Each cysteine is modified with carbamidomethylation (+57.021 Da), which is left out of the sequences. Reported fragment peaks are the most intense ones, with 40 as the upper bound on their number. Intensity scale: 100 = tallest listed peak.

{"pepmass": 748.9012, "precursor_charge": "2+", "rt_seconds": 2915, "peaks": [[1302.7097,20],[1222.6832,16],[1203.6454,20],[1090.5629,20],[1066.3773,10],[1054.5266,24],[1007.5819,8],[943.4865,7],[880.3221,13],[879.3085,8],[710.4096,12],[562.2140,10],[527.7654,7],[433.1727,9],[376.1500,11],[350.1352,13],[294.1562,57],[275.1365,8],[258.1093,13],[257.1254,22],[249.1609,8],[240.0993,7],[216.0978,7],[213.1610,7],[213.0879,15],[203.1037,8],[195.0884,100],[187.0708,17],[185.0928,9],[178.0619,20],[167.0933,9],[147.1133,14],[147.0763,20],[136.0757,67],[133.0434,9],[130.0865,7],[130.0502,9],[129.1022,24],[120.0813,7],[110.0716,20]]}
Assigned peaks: {"195.0884": "b2", "294.1562": "b3", "257.1254": "y2-H2O", "1090.5629": "y9", "1203.6454": "y10", "110.0716": "immonium H", "1302.7097": "y11", "147.0763": "y1", "1222.6832": "b11", "258.1093": "y2-NH3", "710.4096": "b6", "130.0502": "y1-NH3", "167.0933": "a2", "1007.5819": "b9", "275.1365": "y2", "213.1610": "internal-VL", "943.4865": "y8", "120.0813": "immonium F", "216.0978": "internal-SQ"}
Suggested sequence: GHVLFRPTVSQQQ (high, 99%)
Elemental formula: C66H105N21O19
Calculated monoisotopic mass: 1495.7896 Da
Mass error: -1.1 ppm
Matched intensity: 55%
Bonds covered: 8 of 12
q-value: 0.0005
Taxon: Homo sapiens
Observed mass: 1495.788 Da
Order not fixed by the main ion series: G1-H2, P7-V9, S10-Q11

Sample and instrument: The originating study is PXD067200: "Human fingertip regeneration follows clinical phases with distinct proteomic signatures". Material from Homo sapiens was analysed. Conditions of this sample: material: wound fluid; clinical group: fingertip amputation wound; treatment: silicone finger cap. Digestion: trypsin. The peptides were measured on Q Exactive HF.